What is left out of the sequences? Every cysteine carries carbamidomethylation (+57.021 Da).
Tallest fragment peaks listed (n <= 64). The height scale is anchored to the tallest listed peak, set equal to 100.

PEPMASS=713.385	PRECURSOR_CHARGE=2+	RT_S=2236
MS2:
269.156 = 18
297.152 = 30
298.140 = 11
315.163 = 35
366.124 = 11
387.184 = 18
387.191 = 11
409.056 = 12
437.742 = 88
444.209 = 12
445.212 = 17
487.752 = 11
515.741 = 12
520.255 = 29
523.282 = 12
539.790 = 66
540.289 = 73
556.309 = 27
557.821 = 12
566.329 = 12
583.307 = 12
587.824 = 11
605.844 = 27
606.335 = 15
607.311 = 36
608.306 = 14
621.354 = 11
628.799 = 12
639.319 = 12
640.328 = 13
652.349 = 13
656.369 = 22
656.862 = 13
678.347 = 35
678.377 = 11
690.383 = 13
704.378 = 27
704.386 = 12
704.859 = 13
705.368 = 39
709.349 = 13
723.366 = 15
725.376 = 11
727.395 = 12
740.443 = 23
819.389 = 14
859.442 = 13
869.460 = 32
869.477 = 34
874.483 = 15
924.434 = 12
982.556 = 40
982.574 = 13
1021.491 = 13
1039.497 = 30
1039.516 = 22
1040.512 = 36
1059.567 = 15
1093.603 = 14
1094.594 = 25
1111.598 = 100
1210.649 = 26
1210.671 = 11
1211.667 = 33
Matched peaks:
y9: 1111.60
y8: 982.56
b3: 315.16
y7: 869.48
b3-18: 297.15
precursor-18^2: 704.38
y9^2: 556.31
y10^2: 605.84
y9-17: 1094.59
y6: 740.44
y11^2: 656.37
y9-18: 1093.60
b11^2: 640.33
precursor-17^2: 704.86
b8: 924.43
b4: 444.21
b3-17: 298.14
y10: 1210.67
Ranking:
- NTVEIETHLLEK: 99%
Elemental formula: C62H104N16O22 | Explained intensity: 33% | Bond coverage: 8 of 11 | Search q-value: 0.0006 | Protein: protein-synthesizing GTPase (NEF87_003956, A0ABY6HYL8) | Observed mass: 1424.755 Da | Residues whose order the peaks leave open: T7-H8, L9-E11

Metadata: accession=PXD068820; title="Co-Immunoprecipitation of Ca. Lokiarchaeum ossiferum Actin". Taxonomy: Candidatus Lokiarchaeum ossiferum. Proteolysis: trypsin. Tandem mass spectra were obtained on timsTOF HT.